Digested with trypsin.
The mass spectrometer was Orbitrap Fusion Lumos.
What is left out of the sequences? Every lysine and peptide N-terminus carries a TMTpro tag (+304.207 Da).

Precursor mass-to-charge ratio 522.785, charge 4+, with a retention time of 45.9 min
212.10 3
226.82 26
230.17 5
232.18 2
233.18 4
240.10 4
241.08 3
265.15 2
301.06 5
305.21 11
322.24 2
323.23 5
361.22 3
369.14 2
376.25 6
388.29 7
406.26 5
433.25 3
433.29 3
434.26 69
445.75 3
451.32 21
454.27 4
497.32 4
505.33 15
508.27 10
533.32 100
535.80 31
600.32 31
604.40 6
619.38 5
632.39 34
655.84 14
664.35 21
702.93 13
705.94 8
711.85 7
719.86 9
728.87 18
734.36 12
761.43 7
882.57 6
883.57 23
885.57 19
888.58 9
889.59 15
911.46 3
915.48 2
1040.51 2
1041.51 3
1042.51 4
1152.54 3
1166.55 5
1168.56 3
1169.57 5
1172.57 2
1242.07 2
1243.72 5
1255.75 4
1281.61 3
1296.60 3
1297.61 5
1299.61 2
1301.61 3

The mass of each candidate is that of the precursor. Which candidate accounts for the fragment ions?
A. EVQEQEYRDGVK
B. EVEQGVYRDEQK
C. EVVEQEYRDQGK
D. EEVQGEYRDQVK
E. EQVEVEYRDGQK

The answer is EVVEQEYRDQGK, option C.

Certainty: near certain
Peak annotations:
| m/z | ion |
|---|---|
| 305.21 | cleaved tag |
| 406.26 | a1 |
| 434.26 | b1 |
| 445.75 | y5-NH3++ |
| 451.32 | y1 |
| 454.27 | y5++ |
| 505.33 | a2 |
| 533.32 | b2 |
| 535.80 | y6++ |
| 600.32 | y7++ |
| 604.40 | a3 |
| 619.38 | y3-NH3 |
| 632.39 | b3 |
| 655.84 | y8-NH3++ |
| 664.35 | y8++ |
| 719.86 | y9-H2O++ |
| 728.87 | y9++ |
| 761.43 | b4 |